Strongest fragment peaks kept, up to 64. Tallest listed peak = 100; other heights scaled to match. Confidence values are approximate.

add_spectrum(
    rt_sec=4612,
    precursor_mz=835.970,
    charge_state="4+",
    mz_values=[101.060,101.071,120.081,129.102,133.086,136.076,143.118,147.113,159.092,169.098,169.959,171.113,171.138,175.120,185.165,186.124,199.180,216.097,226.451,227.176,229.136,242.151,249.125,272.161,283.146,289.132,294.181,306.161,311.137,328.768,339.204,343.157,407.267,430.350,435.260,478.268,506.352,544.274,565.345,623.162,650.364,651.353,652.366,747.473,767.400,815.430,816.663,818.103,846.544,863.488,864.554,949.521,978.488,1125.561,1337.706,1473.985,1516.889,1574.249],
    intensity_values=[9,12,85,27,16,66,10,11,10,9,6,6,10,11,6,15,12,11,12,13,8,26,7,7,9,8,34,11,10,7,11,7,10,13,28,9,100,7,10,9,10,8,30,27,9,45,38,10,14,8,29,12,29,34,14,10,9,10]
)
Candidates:
1. QPIIISIVLQLSQQLSGINAVFYYSTGIFK [90%]
Monoisotopic mass: 3339.8483 Da | Explained intensity: 57% | Cleavages seen: 9 of 29 | Order not fixed by the main ion series: Q1-I3, I4-V8, L9-V21, S25-G27
Interpreted peaks:
101.07	a1
120.08	immonium F
129.10	y1-H2O
136.08	immonium Y
143.12	internal-GI-CO
147.11	y1
171.11	internal-GI
199.18	internal-II-CO
216.10	internal-SQ
227.18	internal-II
242.15	internal-LQ
272.16	internal-TGI
283.15	internal-FY-CO
294.18	y2
311.14	internal-FY
339.20	b3
407.27	y3
435.26	b4-NH3
652.37	y6
747.47	b7-H2O
815.43	y7
846.54	b8-H2O
864.55	b8
978.49	y8
1125.56	y9

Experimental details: This one is from Homo sapiens. Sample details: material: ejaculated spermatozoa. The peptides result from digestion with trypsin. Fragmentation mode: HCD.